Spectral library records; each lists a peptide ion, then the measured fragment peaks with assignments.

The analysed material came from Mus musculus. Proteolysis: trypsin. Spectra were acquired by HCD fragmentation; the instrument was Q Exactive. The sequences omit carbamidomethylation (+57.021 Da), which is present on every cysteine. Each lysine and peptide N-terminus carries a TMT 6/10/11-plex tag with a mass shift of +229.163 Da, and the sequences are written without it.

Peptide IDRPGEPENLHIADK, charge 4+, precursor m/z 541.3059
102.056,7 = E immonium
110.072,100 = H immonium
136.076,22
175.119,7
221.104,4
223.156,5
230.170,31 = whole tag
249.099,4
253.093,4
290.692,7
304.690,10
318.177,8
341.244,4
343.254,7 = b1
367.201,6
367.229,6
369.211,12
376.276,85 = y1
381.198,4
438.712,18
449.254,7 = b6(2+)
471.314,20
475.345,4
491.303,7 = y2
496.272,8
562.300,8 = b8(2+)
562.340,20 = y3
580.246,4
589.266,16
605.324,7
608.372,5
619.323,41 = b9(2+)
624.331,12
647.299,4
661.868,18
665.614,5
675.424,10 = y4
675.865,11 = b10(2+)
776.343,5
889.425,5
Certainty: 99%

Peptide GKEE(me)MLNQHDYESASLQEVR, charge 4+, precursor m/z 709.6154
101.072,10 = Q immonium
110.072,100 = H immonium
136.076,10 = Y immonium
158.093,8 = y1-NH3
175.119,23 = y1
230.170,32 = whole tag
249.099,9
253.093,26 = internal HD
274.188,32 = y2
373.253,9
376.276,8
387.250,25 = b3(2+)
444.782,8
458.779,46 = b4(2+)
493.603,8
498.944,9
510.304,19
524.300,63 = b5(2+)
546.619,20
552.293,48 = b10(3+)
566.844,17
580.842,45 = b6(2+)
589.354,8
606.982,9
623.863,8
637.863,70 = b7(2+)
644.372,8 = y5
646.377,37
675.050,26
687.896,12
688.392,18
693.379,10 = b8-NH3(2+)
701.892,46 = b8(2+)
731.406,21 = y6
759.430,14
802.440,10 = y7
889.475,37 = y8
1018.518,16 = y9
1181.581,18 = y10
1296.608,14 = y11
Certainty: 85%
Close rivals: GKE(me)EMLNQHDYESASLQEVR, 5%

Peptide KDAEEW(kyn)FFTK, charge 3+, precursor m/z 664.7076
102.055,6 = E immonium
110.072,22
120.081,30 = F immonium
124.087,20
146.060,19
173.150,8
174.055,9
175.119,10
230.170,100 = whole tag
248.181,7
280.220,6
315.738,9
351.731,55 = b2(2+)
376.276,50 = y1
387.250,10 = b3(2+)
393.233,8
437.774,18
442.249,12
451.771,19 = b4(2+)
456.338,7
470.759,17
477.324,41 = y2
502.295,13
516.293,15 = b5(2+)
522.277,8
524.806,57
555.407,10
611.329,43 = b6(2+)
619.343,7
624.392,34 = y3
657.451,6
669.343,10
670.867,9
684.864,7 = b7(2+)
702.453,7 = b2
732.413,9
771.459,14 = y4
918.991,7
919.493,10
1048.603,13
Certainty: 90%

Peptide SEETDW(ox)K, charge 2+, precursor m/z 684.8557
110.072,9
142.086,9
144.102,12
158.118,100
170.118,10
172.133,7
175.119,14
184.133,14
186.076,59
186.153,8
188.128,43
188.160,8
200.128,11
202.144,15
230.139,8
230.170,81 = whole tag
244.155,10
274.165,23
302.196,10
317.172,9
317.204,13 = b1
329.171,12
347.217,7
359.028,15
373.197,18
375.249,16
376.276,39 = y1
377.192,14
418.252,7 = a2
446.245,16 = b2
547.294,7 = a3
560.341,31 = y2-H2O
562.371,7
575.291,11 = b3
578.349,27 = y2
652.874,13
676.337,8 = b4
791.363,45 = b5
1211.576,9
1213.588,9
Certainty: 90%